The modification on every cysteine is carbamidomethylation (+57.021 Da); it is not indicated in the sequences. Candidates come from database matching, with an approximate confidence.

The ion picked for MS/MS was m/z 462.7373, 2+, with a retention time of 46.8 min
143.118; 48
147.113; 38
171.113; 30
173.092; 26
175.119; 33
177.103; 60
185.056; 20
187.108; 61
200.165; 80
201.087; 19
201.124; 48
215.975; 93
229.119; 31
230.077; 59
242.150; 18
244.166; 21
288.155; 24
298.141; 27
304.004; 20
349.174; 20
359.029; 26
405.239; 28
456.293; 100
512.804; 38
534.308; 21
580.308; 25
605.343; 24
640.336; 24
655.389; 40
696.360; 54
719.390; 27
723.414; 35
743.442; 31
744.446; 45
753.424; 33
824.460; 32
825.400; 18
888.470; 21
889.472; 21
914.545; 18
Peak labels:
- y1, 147.113
- y3, 349.174
- y6, 696.360
- y7, 825.400
- b2, 229.119
- a2, 201.124
Peptide candidates:
#1 VEFSISDK: 0.90
Modified residues: none; Formula: C41H65N9O15; Calculated mass: 923.4600 Da; Precursor mass error: +0.0 ppm; Backbone bonds with an ion: 4 of 7; Protein's organism: Bos taurus; Observed mass: 923.460 Da; Order not fixed by the main ion series: F3-I5, S6-D7

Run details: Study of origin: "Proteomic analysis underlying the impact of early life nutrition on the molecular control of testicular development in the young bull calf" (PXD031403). The sample analysed here came from Bos taurus. Sample conditions: material: testes parenchyma. Digestion of the proteins employed trypsin. Instrument: Q Exactive (fragmentation by HCD).